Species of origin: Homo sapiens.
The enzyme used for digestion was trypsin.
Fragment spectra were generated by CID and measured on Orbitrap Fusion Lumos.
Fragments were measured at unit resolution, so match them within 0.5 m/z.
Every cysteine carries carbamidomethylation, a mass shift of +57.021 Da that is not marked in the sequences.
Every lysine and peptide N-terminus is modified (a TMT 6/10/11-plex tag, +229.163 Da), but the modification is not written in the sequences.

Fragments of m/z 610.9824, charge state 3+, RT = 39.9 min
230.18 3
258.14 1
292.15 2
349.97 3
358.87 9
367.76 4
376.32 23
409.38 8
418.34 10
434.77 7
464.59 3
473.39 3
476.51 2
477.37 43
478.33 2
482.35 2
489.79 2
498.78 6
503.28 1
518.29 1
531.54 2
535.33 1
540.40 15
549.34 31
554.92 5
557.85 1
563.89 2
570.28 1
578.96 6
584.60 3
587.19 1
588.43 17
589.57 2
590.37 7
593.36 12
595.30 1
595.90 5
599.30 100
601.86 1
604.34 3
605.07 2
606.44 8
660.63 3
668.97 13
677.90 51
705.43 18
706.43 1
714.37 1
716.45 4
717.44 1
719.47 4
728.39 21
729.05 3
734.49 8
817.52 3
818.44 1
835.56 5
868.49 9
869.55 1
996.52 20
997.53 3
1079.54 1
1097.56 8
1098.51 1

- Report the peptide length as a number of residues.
  11 amino acid residues.

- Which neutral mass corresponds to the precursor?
  1829.925 Da, obtained as 3 × (m/z − 1.00728).

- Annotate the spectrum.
  376.32 is y_1 +K | 477.37 is y_2 +T | 606.44 is y_3 +E | 734.49 is y_4 +Q | 367.76 is y_4++ | 835.56 is y_5 +T | 418.34 is y_5++ | 590.37 is b_3 +SCL | 705.43 is b_4 +D | 868.49 is b_5 +Y | 434.77 is b_5++ | 996.52 is b_6 +Q | 498.78 is b_6++ | 1097.56 is b_7 +T | 549.34 is b_7++ | 728.39 is b_10++ +QET | 588.43 is y_3-H2O | 716.45 is y_4-H2O | 817.52 is y_5-H2O | 409.38 is y_5-H2O++ | 473.39 is y_6-H2O++ | 554.92 is y_7-H2O++ | 540.40 is b_7-H2O++ | 719.47 is b_10-H2O++ | 668.97 is b_9-H2O++ or y_9-H2O++ | 677.90 is y_9++ or b_9++ | 478.33 is y_2 M+1 | 589.57 is y_3-H2O M+1 | 706.43 is b_4 M+1 | 717.44 is y_4-H2O M+1 | 818.44 is y_5-H2O M+1 | 869.55 is b_5 M+1 | 997.53 is b_6 M+1 | 1098.51 is b_7 M+1

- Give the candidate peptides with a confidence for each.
  SCLDYQTQETK (firm)

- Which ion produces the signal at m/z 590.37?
  What appears at m/z 590.37 is b_3, namely the first 3 residues (SCL), charge 1+.

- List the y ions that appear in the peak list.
  y1, y2, y3, y4 and y5.